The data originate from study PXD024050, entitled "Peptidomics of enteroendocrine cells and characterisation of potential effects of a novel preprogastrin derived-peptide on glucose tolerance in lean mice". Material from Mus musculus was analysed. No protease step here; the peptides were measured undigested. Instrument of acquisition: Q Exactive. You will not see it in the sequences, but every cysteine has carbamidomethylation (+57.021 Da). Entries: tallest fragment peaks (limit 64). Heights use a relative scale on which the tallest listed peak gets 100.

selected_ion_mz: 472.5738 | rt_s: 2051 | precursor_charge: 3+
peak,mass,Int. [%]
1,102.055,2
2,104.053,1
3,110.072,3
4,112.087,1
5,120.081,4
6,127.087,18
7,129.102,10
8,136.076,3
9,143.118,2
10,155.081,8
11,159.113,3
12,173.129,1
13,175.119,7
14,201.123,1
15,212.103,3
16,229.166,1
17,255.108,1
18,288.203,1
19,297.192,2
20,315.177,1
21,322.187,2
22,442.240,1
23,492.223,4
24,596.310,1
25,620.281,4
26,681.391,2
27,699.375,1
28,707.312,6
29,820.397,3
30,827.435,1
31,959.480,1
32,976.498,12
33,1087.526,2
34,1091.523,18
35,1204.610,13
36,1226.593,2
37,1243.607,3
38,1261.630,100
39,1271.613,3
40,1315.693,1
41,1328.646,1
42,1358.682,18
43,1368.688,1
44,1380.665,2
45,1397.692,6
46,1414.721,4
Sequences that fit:
#1 GPGIDRISGAGMER (0.99)
Calculated mass: 1414.6987 Da
Mass error: +0.6 ppm
Bond coverage: 10 of 13
Protein match: Heterogeneous nuclear ribonucleoprotein M (Hnrnpm, Q9D0E1)
Position in protein: 404-417
Observed mass: 1414.700 Da
Order taken from the database: G9-A10, G11-E13
Explained peaks: imm(E) = 102.06, imm(M) = 104.05, imm(R-NH3) = 112.09, a2 = 127.09, b2 = 155.08, int IS-CO = 173.13, y1 = 175.12, int IS = 201.12, b3 = 212.10, int GIDR = 442.24, y4 = 492.22, b6 = 596.31, y6 = 620.28, y7 = 707.31, y8 = 820.40, y9-NH3 = 959.48, y9 = 976.50, y10 = 1091.52, y11 = 1204.61, y12 = 1261.63, y13 = 1358.68